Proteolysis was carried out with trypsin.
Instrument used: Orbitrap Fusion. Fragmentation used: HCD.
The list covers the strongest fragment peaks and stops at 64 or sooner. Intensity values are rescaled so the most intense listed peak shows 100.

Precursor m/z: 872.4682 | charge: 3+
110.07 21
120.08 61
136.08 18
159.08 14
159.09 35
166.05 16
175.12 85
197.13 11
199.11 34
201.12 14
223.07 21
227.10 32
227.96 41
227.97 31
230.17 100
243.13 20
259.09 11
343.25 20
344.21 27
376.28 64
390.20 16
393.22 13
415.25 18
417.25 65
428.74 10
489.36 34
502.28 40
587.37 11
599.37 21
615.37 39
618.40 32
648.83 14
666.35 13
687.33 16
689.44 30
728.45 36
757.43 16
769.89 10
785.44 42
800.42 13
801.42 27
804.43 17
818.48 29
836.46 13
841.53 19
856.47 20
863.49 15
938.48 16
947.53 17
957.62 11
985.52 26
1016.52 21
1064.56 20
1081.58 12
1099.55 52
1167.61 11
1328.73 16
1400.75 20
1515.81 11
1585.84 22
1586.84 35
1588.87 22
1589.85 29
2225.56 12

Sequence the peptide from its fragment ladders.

The precursor ion at m/z 872.4682 carries charge 3+, so its neutral mass is 2614.383 Da.

From a start of water plus a proton (19.018), the y ions read from the C-terminal end:
y1 376.28: +357.26 = K(+229.16)
y2 489.36: +113.08 = L/I
y3 618.40: +129.04 = E
y4 689.44: +71.04 = A
y5 818.48: +129.04 = E
y6 947.53: +129.05 = E
The gap from the last y ion to the whole peptide (MH+) is 1667.86, which corresponds to a stretch of undetermined residues

b series (read from the N-terminus; start 1.007, a proton):
b1 343.25: +342.24 = L/I with the terminal +229.16
b3 599.37: +256.12 = maybe Q + Q
b4 785.44: +186.07 = E(+57.02)
b5 856.47: +71.03 = A
b6 985.52: +129.05 = E
b7 1099.55: +114.03 = N

The complement of y 947.53 lies 569.32 from b 1099.55: a stretch of undetermined residues

From these steps alone: [+229.1629]-L<256.12>E[+57.0215]AEN<569.32>EEAELK[+229.1629]. Any L could be I.

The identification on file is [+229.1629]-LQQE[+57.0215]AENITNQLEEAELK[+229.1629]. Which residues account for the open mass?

256.12: QQ, 256.117 by calculation
569.32: ITNQL, 569.317 by calculation
Total: 2614.386 Da calculated, 2614.383 Da from the precursor.

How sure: 90%
Peak annotations: 230.17 is tag ion, 343.25 is b1+, 376.28 is y1+, 489.36 is y2+, 599.37 is b3+, 618.40 is y3+, 689.44 is y4+, 785.44 is b4+, 818.48 is y5+, 856.47 is b5+, 947.53 is y6+, 985.52 is b6+, 1099.55 is b7+